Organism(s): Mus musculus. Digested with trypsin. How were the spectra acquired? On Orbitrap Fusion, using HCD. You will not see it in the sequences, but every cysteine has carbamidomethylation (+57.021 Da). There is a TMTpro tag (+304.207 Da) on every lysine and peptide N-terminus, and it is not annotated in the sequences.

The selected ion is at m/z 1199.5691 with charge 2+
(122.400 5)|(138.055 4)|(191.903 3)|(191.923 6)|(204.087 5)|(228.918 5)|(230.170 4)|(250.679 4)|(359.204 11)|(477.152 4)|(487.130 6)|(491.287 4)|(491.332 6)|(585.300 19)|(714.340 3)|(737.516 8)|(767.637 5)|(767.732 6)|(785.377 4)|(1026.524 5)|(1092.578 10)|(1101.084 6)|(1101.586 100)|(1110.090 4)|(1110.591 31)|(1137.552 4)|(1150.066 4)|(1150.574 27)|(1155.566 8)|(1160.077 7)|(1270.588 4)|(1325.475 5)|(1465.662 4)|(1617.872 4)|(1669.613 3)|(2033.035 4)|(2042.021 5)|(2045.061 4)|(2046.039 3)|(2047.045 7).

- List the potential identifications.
  KGS(+79.97)S(+79.97)DELQAEPEPSR (secure)

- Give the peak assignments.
  y3 at 359.204; y5 at 585.300; y6 at 714.340; y7 at 785.377; y9 at 1026.524; y10 at 1155.566; y11 at 1270.588; b1 at 737.516; y10-H2O at 1137.552; p-H3PO4²⁺ at 1150.574

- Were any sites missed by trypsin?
  No cut occurred after K1, so the count is 1.

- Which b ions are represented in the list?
  b1.